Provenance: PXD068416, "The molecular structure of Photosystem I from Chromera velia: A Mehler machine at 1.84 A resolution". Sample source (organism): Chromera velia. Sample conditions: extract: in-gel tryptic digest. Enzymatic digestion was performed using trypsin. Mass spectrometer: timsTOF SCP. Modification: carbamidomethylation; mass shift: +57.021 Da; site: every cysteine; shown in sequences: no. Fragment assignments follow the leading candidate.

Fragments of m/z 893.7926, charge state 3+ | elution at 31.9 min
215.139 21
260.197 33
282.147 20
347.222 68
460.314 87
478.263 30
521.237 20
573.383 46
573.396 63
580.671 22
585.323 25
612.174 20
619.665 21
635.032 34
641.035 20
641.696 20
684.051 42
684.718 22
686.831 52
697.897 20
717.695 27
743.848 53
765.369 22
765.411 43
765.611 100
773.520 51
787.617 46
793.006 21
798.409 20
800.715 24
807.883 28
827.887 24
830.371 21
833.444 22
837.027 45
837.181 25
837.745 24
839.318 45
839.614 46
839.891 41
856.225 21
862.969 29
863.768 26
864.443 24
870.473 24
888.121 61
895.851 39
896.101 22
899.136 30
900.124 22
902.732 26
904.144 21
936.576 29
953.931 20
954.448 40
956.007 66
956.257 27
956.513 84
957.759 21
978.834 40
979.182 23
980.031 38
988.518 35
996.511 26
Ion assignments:
* 260.197 = y(2)
* 460.314 = y(4)
* 573.396 = y(5)
* 773.520 = y(7)
* 936.576 = y(8)
* 798.409 = y(13)++
* 215.139 = b(2)
* 478.263 = b(8)++
* 686.831 = b(11)++
* 743.848 = b(12)++
* 807.883 = b(13)++
* 953.931 = b(15)++
* 888.121 = precursor-NH3+++
First choice: ITDVRQEIECQNQEYSLLLSIK
Probability: 99%
PTMs: only the fixed ones; Chemical formula: C115H191N31O40S; Precursor mass error: -1.0 ppm; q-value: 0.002; Precursor neutral mass: 2678.356 Da; Order not shown by the fragments: I1-T2, D3-I8, C10-Q11, S16-L17, L19-S20, I21-K22